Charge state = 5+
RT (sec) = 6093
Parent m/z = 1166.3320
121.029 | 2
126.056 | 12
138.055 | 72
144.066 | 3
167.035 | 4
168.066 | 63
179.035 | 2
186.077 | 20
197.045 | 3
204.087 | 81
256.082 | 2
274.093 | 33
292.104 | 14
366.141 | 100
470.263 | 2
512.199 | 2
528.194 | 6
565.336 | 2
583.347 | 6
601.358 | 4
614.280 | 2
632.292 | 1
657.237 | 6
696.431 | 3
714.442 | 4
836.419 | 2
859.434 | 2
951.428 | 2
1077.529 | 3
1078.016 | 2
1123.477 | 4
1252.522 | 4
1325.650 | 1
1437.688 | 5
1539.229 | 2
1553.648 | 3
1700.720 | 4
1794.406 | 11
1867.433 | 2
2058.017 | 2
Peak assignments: none made
Best candidate: unknown

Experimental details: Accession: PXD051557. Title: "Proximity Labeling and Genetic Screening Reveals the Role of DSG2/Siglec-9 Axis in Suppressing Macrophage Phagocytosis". Material from Homo sapiens was analysed. Recorded for this sample: strain: A375 melanoma cell line; material: cells; extract: streptavidin enrichment of biotinylated proteins. Protease: trypsin. Mass spectrometer: Q Exactive. Fragmentation method: HCD.